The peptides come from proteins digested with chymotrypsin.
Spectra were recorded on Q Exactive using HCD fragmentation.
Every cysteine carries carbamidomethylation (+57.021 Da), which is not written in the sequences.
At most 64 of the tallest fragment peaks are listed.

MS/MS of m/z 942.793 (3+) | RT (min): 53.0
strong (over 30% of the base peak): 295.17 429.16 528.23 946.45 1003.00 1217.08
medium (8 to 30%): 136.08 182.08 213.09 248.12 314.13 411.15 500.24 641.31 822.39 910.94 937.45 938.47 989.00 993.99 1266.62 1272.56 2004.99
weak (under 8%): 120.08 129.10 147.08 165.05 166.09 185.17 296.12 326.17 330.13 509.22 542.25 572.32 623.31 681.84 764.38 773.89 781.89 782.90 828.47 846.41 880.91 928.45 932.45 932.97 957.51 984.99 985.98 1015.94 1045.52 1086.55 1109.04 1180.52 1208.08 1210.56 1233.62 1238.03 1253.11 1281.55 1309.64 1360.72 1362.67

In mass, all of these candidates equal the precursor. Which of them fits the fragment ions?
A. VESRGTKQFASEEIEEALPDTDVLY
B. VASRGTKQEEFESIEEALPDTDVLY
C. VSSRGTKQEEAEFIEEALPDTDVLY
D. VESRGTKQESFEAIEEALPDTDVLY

Which one? B, VASRGTKQEEFESIEEALPDTDVLY.

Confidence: almost certain
Annotation: 182.08 -> y1 | 295.17 -> y2 | 822.39 -> y7 | 572.32 -> b6 | 828.47 -> b8 | 957.51 -> b9 | 1086.55 -> b10 | 1233.62 -> b11 | 1362.67 -> b12 | 681.84 -> b12^2 | 781.89 -> b14^2 | 846.41 -> b15^2 | 910.94 -> b16^2 | 946.45 -> b17^2 | 2004.99 -> b18 | 1003.00 -> b18^2 | 1109.04 -> b20^2 | 1217.08 -> b22^2 | 1266.62 -> b23^2 | 937.45 -> b17-18^2 | 993.99 -> b18-18^2 | 1208.08 -> b22-18^2 | 213.09 -> internal-PD | 296.12 -> internal-PDT-18 | 314.13 -> internal-PDT | 326.17 -> internal-LPD | 330.13 -> internal-EEA | 429.16 -> internal-PDTD | 528.23 -> internal-PDTDV | 641.31 -> internal-PDTDVL | 120.08 -> F immonium | 136.08 -> Y immonium